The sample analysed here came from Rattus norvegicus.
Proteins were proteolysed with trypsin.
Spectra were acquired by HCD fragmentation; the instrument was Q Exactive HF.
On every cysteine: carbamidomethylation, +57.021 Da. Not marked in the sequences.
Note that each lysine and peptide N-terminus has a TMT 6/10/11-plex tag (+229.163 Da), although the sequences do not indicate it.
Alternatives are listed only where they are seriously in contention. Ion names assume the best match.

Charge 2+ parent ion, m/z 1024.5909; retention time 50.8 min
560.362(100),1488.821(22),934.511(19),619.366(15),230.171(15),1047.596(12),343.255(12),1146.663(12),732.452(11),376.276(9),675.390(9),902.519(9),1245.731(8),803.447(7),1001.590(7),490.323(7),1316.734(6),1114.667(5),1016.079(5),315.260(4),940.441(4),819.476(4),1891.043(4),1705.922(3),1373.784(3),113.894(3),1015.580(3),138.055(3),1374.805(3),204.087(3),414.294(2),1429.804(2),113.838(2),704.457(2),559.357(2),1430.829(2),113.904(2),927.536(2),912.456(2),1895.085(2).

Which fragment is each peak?
m/z 376.28: y1 +K
m/z 560.36: y3 +PS
m/z 675.39: y4 +D
m/z 803.45: y5 +Q
m/z 902.52: y6 +V
m/z 1001.59: y7 +V
m/z 1114.67: y8 +I
m/z 1316.73: y10 +SD
m/z 1429.80: y11 +I
m/z 1705.92: y13 +FE
m/z 343.26: b1 +L
m/z 490.32: b2 +F
m/z 619.37: b3 +E
m/z 732.45: b4 +I
m/z 819.48: b5 +S
m/z 934.51: b6 +D
m/z 1047.60: b7 +I
m/z 1146.66: b8 +V
m/z 1245.73: b9 +V
m/z 1373.78: b10 +Q
m/z 1488.82: b11 +D
m/z 315.26: a1
m/z 704.46: a4
m/z 1015.58: parent-H2O++
m/z 1016.08: parent-NH3++
m/z 230.17: cleaved tag

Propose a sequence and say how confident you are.
LFEISDIVVQDPSK
Assignment confidence: secure, 99%
Lower-ranked matches: none close

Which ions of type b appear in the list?
b1, b2, b3, b4, b5, b6, b7, b8, b9, b10 and b11.

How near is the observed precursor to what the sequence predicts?
The m/z should be 1024.5876 in theory, so the error is +3.2 ppm.